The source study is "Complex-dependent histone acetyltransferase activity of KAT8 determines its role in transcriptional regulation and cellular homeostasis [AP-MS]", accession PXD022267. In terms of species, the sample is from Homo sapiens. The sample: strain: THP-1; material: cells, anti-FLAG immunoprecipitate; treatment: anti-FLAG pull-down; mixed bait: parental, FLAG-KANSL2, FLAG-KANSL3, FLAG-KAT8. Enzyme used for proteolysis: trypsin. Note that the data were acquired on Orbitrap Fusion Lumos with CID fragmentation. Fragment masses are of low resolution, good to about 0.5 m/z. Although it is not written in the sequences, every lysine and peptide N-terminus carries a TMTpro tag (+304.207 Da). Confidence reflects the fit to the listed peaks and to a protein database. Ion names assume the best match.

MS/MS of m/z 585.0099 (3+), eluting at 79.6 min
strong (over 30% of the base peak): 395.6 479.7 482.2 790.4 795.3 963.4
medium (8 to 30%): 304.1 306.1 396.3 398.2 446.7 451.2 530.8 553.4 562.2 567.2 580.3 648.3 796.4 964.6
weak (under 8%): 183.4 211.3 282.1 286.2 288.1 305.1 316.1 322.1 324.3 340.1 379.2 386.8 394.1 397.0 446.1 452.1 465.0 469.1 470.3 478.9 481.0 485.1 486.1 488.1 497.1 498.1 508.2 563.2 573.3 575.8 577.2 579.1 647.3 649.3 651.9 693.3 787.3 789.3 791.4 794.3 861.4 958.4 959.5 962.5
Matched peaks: y1 +K at 451.2 | y2 +E at 580.3 | y3 +I at 693.3 | y4 +P at 790.4 | y4++ at 395.6 | y5 +A at 861.4 | y6 +P at 958.4 | y6++ at 479.7 | y7++ +F at 553.4 | b4 at 648.3 | b5 +F at 795.3 | b5++ at 398.2 | b6++ +P at 446.7 | b7 +A at 963.4 | b7++ at 482.2 | b8++ +P at 530.8 | b10++ +IE at 651.9 | y2-H2O at 562.2 | y1 iso1 at 452.1 | y2-H2O iso1 at 563.2 | b4 iso1 at 649.3 | y4 iso1 at 791.4 | b5 iso1 at 796.4 | y6 iso1 at 959.5 | b7 iso1 at 964.6
Peptide call: NSAAFPAPIEK, probability 0.99
Modifications: only the fixed ones
Elemental formula: C68[13C]14H131N15[15N]4O22
Error: +0.7 ppm
Explained intensity: 77%
Backbone bonds with an ion: 7 of 10
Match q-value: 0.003
Peptide ends: one end was not made by the enzyme